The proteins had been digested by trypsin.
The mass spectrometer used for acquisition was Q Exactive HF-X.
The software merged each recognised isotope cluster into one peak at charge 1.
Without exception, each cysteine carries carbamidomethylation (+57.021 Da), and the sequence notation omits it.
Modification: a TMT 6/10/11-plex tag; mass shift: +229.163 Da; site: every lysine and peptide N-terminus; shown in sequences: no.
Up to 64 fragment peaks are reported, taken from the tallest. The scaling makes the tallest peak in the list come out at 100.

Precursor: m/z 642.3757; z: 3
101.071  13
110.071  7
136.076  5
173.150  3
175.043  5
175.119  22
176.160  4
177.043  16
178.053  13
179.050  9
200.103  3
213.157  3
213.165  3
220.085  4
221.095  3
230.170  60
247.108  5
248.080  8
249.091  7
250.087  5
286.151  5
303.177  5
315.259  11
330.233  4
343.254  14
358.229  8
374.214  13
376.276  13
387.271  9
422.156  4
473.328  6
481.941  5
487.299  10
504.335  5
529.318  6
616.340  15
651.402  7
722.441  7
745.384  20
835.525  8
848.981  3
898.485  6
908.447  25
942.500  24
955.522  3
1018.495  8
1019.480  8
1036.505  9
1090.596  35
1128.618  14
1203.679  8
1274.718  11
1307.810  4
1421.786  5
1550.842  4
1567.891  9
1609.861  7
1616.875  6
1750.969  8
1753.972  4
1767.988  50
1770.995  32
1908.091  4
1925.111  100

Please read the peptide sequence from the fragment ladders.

Precursor m/z 642.3757, charge 3+, neutral mass 1924.105 Da.

y series (read from the C-terminus; start 19.018, water plus a proton):
y1 376.276: +357.258 = K(+229.16)
y2 504.335: +128.059 = Q
y3 651.402: +147.067 = F
y4 722.441: +71.039 = A
y5 835.525: +113.084 = L/I
y7 1307.810: +472.285 = a gap that may be D + K(+229.16) (this step gives no order)
y9 1567.891: +260.081 = a gap that may be E + M (this step gives no order)
Step from the last y ion to MH+: 357.22 = Q with the terminal +229.16

b fragments, read from the N-terminus, starting with one proton (1.007):
b1 358.229: +357.222 = Q with the terminal +229.16
b 1090.596: +732.367 = a gap, not read here
b 1203.679: +113.083 = L/I
b 1274.718: +71.039 = A
b 1421.786: +147.068 = F
What is left from the last b ion to MH+ less water: 485.32 = a gap that may be K(+229.16) + Q (this step gives no order)

That gives Q[gap 260.081][gap 472.285]LAFQK; these steps do not settle the rest. Leu and Ile weigh the same, so both are written L.

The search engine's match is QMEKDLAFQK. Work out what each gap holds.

ME accounts for the 260.081 gap (calc. 260.083).
K(tmt)D accounts for the 472.285 gap (calc. 472.285).
Peptide mass: 1924.106 Da (calculated).

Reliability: confident
Marked peaks:
1925.11: precursor
230.17: intact tag
1090.60: b5
376.28: y1
101.07: immonium Q
1274.72: b7
1567.89: y9
358.23: b1
1203.68: b6
835.53: y5
722.44: y4
651.40: y3
504.34: y2
1421.79: b8
330.23: a1
1307.81: y7